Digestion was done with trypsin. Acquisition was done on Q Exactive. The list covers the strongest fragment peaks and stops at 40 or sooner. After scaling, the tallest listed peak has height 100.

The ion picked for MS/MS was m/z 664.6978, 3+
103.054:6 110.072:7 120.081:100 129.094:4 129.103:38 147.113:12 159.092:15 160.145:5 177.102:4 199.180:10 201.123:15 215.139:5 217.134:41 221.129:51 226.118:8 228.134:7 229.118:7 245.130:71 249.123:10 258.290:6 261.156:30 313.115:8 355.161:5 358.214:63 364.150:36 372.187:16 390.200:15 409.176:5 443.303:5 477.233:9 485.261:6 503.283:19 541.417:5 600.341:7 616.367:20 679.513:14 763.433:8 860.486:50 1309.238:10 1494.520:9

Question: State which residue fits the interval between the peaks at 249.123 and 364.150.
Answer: The spacing of 115.027 matches aspartate (D), whose residue mass is 115.027.

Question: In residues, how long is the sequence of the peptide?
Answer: It has 17 residues.

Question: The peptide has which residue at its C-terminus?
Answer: Lysine, written K.

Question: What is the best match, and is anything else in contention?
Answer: TFDLLNDTVIPFLIENK (0.99)

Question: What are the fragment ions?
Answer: 120.081 imm. F, 129.103 y1-H2O, 147.113 y1, 201.123 int(TV), 217.134 int(PF-CO), 221.129 a2, 228.134 int(LN), 229.118 int(DL), 245.130 int(PF), 249.123 b2, 261.156 y2, 358.214 int(IPF), 364.150 b3, 372.187 y3-H2O, 390.200 y3, 477.233 b4, 503.283 y4, 600.341 int(PFLIE), 616.367 y5, 763.433 y6, 860.486 y7

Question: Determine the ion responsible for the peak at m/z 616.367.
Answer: The peak at m/z 616.367 belongs to y5, i.e. the last 5 residues (LIENK), charge 1+.

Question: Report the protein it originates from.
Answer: Uncharacterized protein (HMPREF9195_00874, A0AA87NN72, Treponema medium), residues 93 to 109.